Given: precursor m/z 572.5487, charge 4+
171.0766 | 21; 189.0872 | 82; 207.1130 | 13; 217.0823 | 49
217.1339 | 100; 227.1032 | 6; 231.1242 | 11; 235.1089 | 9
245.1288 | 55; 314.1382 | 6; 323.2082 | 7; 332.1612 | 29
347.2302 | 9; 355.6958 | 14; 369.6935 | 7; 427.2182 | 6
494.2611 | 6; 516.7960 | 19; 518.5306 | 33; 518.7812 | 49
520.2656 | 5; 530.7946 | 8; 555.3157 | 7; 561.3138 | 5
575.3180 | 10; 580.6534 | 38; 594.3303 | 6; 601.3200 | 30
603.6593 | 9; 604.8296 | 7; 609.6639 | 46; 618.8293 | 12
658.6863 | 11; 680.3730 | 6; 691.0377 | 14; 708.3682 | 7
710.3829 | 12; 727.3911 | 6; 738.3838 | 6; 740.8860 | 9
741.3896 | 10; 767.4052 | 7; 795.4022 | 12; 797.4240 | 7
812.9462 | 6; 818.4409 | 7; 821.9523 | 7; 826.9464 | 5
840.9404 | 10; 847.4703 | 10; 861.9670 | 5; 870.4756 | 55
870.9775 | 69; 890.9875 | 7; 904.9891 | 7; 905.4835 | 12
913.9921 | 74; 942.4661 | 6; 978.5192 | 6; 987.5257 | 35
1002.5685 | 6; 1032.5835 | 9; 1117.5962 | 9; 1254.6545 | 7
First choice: SEPFSPS[Formyl]LRPEPPKHPESIK
Est. probability: 35%
Annotated peaks:
  347.2302 y3
  710.3829 y6
  355.6958 y6^2
  1032.5835 y9
  516.7960 y9^2
  821.9523 y14^2
  870.4756 y15^2
  580.6534 y15^3
  913.9921 y16^2
  609.6639 y16^3
  987.5257 y17^2
  658.6863 y17^3
  691.0377 y18^3
  518.5306 y18^4
  217.0823 b2
  314.1382 b3
  555.3157 y5-H2O
  812.9462 y14-H2O^2
  861.9670 y15-NH3^2
  904.9891 y16-H2O^2
  905.4835 y16-NH3^2
  978.5192 y17-H2O^2
  189.0872 a2
  207.1130 internal FS-CO
  217.1339 internal PF-CO
  227.1032 internal EP
  235.1089 internal FS
  245.1288 internal PF
  323.2082 internal PPK
  332.1612 internal PFS
  427.2182 internal PESI
  708.3682 internal PS[Formyl]LRPE
  518.7812 y18^4+i
  870.9775 y15^2+i

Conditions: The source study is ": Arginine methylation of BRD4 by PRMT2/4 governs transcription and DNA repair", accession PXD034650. The specimen is from Homo sapiens. Conditions of this sample: strain: HEK293T; material: Myc-BRD4 immunoprecipitate gel band; genotype: overexpression of Myc-BRD4. Proteolysis was carried out with trypsin. The fragmentation method was HCD, and the measurements were made on Orbitrap Fusion Lumos.